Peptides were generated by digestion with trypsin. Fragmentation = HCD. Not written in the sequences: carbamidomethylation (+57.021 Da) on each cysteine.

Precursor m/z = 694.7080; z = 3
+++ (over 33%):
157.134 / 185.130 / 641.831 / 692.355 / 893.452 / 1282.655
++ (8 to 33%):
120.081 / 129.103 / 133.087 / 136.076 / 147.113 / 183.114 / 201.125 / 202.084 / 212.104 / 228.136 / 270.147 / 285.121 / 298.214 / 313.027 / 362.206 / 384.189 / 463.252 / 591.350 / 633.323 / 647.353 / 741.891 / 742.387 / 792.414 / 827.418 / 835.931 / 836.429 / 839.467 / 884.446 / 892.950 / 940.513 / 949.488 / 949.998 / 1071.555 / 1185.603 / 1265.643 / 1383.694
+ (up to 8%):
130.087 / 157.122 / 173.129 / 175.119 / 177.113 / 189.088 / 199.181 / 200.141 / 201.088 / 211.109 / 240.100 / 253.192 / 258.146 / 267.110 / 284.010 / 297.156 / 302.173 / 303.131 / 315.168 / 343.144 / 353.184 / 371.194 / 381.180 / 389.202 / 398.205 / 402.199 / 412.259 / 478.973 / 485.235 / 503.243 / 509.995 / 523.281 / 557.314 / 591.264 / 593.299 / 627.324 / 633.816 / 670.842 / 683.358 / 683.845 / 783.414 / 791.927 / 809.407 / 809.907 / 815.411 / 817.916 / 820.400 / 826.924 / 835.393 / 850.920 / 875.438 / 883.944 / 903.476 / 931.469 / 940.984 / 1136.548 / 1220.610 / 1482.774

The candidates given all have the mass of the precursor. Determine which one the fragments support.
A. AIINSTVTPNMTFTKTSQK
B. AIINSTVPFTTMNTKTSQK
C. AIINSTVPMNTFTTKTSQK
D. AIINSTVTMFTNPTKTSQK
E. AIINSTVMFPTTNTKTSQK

Chosen: A (AIINSTVTPNMTFTKTSQK).

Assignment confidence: confident
Annotation:
- y1, 147.113
- y3, 362.206
- y4, 463.252
- y5, 591.350
- y7, 839.467
- y8, 940.513
- y9, 1071.555
- y10, 1185.603
- y10^2, 593.299
- y11, 1282.655
- y11^2, 641.831
- y12, 1383.694
- y12^2, 692.355
- y13, 1482.774
- y13^2, 741.891
- y14^2, 792.414
- y15^2, 835.931
- y16^2, 892.950
- y17^2, 949.488
- b2, 185.130
- b3, 298.214
- b4, 412.259
- y1-H2O, 129.103
- y1-NH3, 130.087
- y2-NH3, 258.146
- y11-NH3^2, 633.323
- y12-H2O^2, 683.358
- y12-NH3^2, 683.845
- y15-H2O^2, 826.924
- y15-NH3^2, 827.418
- y16-H2O^2, 883.944
- y16-NH3^2, 884.446
- y17-NH3^2, 940.984
- a2, 157.134
- int. TV-CO, 173.129
- int. TV-H2O, 183.114
- int. ST, 189.088
- int. IN-CO, 200.141
- int. TV, 201.125
- int. NS, 202.084
- int. PN, 212.104
- int. IN, 228.136
- int. NST-H2O, 285.121
- int. INS-H2O, 297.156
- int. TVT, 302.173
- int. NST, 303.131
- int. INS, 315.168
- int. PNM, 343.144
- int. NSTV, 402.199
- int. PNMTF, 591.264
- Imm-F, 120.081
- y13^2 iso1, 742.387
- y15^2 iso1, 836.429
- y16^2 iso1, 893.452
- y17^2 iso1, 949.998